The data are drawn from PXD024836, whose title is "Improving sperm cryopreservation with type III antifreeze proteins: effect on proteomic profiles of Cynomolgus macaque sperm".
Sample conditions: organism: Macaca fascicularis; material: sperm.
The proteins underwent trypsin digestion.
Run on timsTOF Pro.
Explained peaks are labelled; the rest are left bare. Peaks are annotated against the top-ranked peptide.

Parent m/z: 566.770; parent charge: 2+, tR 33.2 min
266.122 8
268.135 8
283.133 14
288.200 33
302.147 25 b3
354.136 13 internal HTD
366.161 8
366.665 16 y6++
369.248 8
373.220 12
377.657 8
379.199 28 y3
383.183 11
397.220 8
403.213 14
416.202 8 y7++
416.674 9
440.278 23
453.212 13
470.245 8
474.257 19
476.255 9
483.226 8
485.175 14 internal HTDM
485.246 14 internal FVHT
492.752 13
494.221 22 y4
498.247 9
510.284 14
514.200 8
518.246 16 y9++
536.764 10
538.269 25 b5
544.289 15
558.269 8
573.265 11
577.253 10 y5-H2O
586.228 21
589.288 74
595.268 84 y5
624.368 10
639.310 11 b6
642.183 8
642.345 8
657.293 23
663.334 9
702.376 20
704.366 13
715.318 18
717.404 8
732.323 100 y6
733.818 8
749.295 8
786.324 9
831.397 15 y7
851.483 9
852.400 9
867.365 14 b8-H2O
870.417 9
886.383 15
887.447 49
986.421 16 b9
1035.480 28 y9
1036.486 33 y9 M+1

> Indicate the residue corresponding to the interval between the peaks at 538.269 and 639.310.
Gap 101.041: threonine (T), residue mass 101.048.

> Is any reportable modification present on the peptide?
No reportable modification.

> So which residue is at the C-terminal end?
K = lysine.

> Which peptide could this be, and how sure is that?
1. PGFVHTDMTK (prob. 99%)

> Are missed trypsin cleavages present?
None were missed.